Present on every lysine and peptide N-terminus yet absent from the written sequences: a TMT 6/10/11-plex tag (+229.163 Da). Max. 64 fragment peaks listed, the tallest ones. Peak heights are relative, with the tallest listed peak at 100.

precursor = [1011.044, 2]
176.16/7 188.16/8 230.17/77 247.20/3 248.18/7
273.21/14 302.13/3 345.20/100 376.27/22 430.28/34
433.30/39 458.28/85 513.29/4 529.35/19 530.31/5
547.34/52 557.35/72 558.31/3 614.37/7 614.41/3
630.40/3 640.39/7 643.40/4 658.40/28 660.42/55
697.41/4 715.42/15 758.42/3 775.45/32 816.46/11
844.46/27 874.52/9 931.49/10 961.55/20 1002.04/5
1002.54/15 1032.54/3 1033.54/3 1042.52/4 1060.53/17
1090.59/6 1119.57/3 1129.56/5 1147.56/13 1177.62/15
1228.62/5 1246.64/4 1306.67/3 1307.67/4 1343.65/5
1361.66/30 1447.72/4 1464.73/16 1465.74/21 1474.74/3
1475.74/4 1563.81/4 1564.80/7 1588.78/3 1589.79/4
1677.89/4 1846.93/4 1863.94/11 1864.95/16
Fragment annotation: 230.17: tag ion, 302.13: int(SVD), 345.20: b1, 376.27: y1, 430.28: a2, 433.30: y2, 458.28: b2, 529.35: a3, 530.31: y3-NH3, 547.34: y3, 557.35: b3, 630.40: a4, 640.39: b4-H2O, 643.40: y4-NH3, 658.40: b4, 660.42: y4, 697.41: b5-H2O, 715.42: b5, 758.42: y5-NH3, 775.45: y5, 816.46: a6, 844.46: b6, 874.52: y6, 931.49: b7, 961.55: y7, 1002.04: p-H2O²⁺, 1002.54: p-NH3²⁺, 1032.54: a8, 1033.54: a8 M+1, 1042.52: b8-H2O, 1060.53: b8, 1090.59: y8, 1119.57: a9, 1129.56: b9-H2O, 1147.56: b9, 1177.62: y9, 1228.62: b10-H2O, 1246.64: b10, 1306.67: y10, 1307.67: y10 M+1, 1343.65: b11-H2O, 1361.66: b11, 1447.72: y12-NH3, 1464.73: y12, 1465.74: y12 M+1, 1474.74: b12, 1475.74: b12 M+1, 1563.81: y13, 1564.80: y13 M+1, 1588.78: b13, 1589.79: b13 M+1
Ranking: {"DLVTGESESVDINGK": "99%"}
Monoisotopic mass: 2020.0730 Da | Explained intensity: 91% | Protein: Fondue, isoform B (fon, Q9VIX7) | Organism: Drosophila melanogaster | Measured neutral mass: 2020.073 Da | Stretches of unproven order: none

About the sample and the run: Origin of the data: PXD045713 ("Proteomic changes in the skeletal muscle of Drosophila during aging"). Sampled organism(s): Drosophila melanogaster. Sample conditions: run type: fraction series; strain: w1118; material: thorax (skeletal muscle), male; mixed conditions: age 1 week and 8 weeks; fraction: 3. The digest was prepared with trypsin. Instrument and fragmentation method: Orbitrap Fusion, HCD.